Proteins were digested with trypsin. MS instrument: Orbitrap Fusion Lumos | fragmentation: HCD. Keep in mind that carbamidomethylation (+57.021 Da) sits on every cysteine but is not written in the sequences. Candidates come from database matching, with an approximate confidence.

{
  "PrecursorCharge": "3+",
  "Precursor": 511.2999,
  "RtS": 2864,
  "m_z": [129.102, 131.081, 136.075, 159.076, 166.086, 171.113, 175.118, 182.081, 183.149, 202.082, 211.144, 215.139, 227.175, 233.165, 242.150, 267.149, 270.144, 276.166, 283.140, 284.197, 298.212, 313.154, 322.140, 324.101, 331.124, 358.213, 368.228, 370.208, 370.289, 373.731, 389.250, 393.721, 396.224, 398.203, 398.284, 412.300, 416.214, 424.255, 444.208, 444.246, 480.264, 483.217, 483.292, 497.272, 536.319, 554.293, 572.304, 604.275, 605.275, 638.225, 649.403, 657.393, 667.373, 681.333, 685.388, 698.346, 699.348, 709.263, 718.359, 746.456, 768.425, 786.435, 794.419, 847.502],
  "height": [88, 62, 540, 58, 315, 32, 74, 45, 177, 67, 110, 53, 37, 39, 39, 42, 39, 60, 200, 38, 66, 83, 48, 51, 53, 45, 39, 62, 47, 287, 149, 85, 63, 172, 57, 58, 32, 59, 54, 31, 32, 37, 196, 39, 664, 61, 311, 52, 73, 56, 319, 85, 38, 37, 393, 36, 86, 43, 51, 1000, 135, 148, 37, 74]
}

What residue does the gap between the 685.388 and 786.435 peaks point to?
Gap of 101.047 observed, consistent with residue mass 101.048 for threonine (T).

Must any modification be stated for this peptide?
No modification to report.

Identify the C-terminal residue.
R, arginine.

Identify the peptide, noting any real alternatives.
KLSDAGITPLFLTR (0.99)

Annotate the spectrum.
{"y6": 746.456, "y4": 536.319, "b7": 685.388, "y5": 649.403, "b6": 572.304, "y6^2+": 373.731, "internal PL-CO": 183.149, "y3": 389.250, "b8": 786.435, "b8-H2O": 768.425, "internal PL": 211.144, "b8^2+": 393.721, "a7": 657.393, "y1": 175.118, "y7": 847.502, "b6-H2O": 554.293, "y2": 276.166, "y7^2+": 424.255, "internal IT": 215.139, "internal SDAG": 331.124, "internal PLF": 358.213, "internal AGI": 242.150, "b5-H2O": 497.272, "b7-H2O": 667.373, "internal GI": 171.113, "b4": 444.246}

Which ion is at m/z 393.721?
The ion b8^2+ accounts for m/z 393.721: the first 8 residues (KLSDAGIT), charge 2+.

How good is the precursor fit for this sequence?
A theoretical m/z of 511.2996 puts the error at +0.6 ppm.